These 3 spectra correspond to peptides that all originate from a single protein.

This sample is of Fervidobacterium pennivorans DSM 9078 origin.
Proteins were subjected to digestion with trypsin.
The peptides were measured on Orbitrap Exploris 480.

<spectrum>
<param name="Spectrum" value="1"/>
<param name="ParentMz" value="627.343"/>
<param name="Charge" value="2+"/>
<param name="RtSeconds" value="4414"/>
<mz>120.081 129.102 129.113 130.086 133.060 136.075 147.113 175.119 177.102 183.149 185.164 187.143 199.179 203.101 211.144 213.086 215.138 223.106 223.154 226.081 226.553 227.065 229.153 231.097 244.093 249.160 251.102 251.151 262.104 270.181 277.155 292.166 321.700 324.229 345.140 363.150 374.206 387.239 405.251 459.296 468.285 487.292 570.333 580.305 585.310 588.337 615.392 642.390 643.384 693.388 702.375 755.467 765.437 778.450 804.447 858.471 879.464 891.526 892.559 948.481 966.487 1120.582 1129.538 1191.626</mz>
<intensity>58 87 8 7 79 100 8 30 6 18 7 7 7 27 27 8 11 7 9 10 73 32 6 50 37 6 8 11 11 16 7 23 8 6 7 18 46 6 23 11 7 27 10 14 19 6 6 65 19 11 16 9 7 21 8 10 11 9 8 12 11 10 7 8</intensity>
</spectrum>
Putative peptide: YKLPLYITEN
Certainty: very strong, 99%
Peaks accounted for: {"133.060": "y1", "136.075": "imm(Y)", "244.093": "y2-H2O", "262.104": "y2", "292.166": "b2", "324.229": "int LPL", "345.140": "y3-H2O", "363.150": "y3", "374.206": "int PLY", "387.239": "b3-H2O", "405.251": "b3", "487.292": "int LPLY", "588.337": "int PLYIT", "615.392": "b5", "778.450": "b6", "891.526": "b7"}

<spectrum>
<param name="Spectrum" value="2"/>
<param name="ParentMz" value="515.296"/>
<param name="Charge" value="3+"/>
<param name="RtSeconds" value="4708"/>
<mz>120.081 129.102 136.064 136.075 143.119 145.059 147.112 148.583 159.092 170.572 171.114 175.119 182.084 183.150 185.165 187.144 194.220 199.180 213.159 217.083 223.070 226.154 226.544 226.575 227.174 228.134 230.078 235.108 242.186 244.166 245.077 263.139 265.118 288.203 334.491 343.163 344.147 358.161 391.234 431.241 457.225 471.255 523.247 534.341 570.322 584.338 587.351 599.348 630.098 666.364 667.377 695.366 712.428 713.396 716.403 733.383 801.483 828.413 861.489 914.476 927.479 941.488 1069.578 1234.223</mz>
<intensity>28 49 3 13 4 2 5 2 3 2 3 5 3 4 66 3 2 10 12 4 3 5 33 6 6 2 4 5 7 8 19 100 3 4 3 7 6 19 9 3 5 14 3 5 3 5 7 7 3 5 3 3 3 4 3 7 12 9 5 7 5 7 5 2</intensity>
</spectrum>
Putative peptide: LVDELLKNDIKPF
Certainty: very strong, 99%
Peaks accounted for: {"120.081": "imm(F)", "185.165": "a2", "199.180": "int LL-CO", "213.159": "b2", "217.083": "int DE-CO", "226.154": "int KP", "227.174": "int LL", "230.078": "int ND", "242.186": "int LK", "245.077": "int DE", "263.139": "y2", "343.163": "int NDI", "344.147": "int VDE", "358.161": "int DEL", "391.234": "y3", "431.241": "y7++", "457.225": "b4", "471.255": "int LKND", "570.322": "b5", "666.364": "y11++", "733.383": "y6", "861.489": "y7"}

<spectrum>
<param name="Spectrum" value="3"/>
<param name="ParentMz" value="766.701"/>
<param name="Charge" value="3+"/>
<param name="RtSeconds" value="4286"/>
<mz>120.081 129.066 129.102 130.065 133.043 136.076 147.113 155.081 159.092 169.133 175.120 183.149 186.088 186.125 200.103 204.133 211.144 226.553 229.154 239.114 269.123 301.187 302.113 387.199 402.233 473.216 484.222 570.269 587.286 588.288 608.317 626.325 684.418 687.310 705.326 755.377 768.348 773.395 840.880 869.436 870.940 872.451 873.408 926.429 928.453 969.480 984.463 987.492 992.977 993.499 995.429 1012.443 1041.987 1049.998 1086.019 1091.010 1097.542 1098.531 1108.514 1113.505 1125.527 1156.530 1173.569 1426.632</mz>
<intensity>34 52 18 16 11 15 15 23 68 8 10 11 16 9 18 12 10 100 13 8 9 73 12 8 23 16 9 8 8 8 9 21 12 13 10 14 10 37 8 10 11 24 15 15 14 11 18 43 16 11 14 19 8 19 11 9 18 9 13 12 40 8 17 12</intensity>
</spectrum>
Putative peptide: GAANEDGRGPSIWDVFSHTPGK
Certainty: very strong, 99%
Peaks accounted for: {"120.081": "imm(F)", "129.066": "b2", "129.102": "y1-H2O", "147.113": "y1", "155.081": "int GP", "159.092": "imm(W)", "186.088": "int AN", "186.125": "y2-H2O", "200.103": "b3", "204.133": "y2", "239.114": "int HT", "301.187": "y3", "302.113": "int WD", "387.199": "y7++", "402.233": "y4", "473.216": "int FSHT", "587.286": "y10++", "608.317": "y6-H2O", "626.325": "y6", "755.377": "y7-H2O", "773.395": "y7", "870.940": "y16++", "872.451": "y8", "928.453": "y17++", "969.480": "y9-H2O", "984.463": "y18-NH3++", "987.492": "y9", "992.977": "y18++", "1012.443": "b11", "1049.998": "y19++", "1125.527": "b12", "1156.530": "y10-NH3", "1173.569": "y10", "1426.632": "b14"}

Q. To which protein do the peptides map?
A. Beta-glucosidase (Ferpe_0040, H9U9K9).

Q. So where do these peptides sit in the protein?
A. GAANEDGRGPSIWDVFSHTPGK (24-45), LVDELLKNDIKPF (104-116), YKLPLYITEN (341-350).

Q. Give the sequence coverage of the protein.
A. 10% of the protein: 45 of 438 residues.